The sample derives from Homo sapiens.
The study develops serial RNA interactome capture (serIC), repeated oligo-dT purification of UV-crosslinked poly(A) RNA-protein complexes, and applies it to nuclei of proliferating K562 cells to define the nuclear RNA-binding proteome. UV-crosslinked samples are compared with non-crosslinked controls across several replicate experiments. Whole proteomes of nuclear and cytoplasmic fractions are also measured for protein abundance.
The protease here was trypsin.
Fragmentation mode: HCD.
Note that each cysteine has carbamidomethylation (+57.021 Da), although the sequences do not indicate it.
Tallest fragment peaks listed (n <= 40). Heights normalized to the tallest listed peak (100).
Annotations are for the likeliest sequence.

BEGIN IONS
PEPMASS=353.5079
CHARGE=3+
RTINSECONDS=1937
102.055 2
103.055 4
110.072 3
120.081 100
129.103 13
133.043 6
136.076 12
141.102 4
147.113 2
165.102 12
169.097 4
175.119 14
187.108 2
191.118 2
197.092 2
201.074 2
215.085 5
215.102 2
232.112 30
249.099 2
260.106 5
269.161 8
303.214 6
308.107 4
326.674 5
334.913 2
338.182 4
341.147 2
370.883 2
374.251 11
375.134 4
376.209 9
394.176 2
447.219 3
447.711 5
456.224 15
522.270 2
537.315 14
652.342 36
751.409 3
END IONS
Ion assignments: 120.081 -> immonium F, 133.043 -> immonium C(cam), 136.076 -> immonium Y, 175.119 -> y1+, 187.108 -> VD-CO internal, 215.102 -> VD internal, 232.112 -> CV-CO internal, 260.106 -> CV internal, 269.161 -> y4++, 303.214 -> y2+, 308.107 -> b2+, 326.674 -> y5++, 374.251 -> y3+, 375.134 -> CVD internal, 376.209 -> y6++, 447.219 -> y7-H2O++, 447.711 -> y7-NH3++, 456.224 -> y7++, 537.315 -> y4+, 652.342 -> y5+, 751.409 -> y6+
Candidates, best first:
1. FCVDYAKR, 99%
Molecular formula: C47H71N13O13S | Error: +0.3 ppm | Matched intensity: 80% | Protein's organism: Homo sapiens | Residues the ladder does not order: none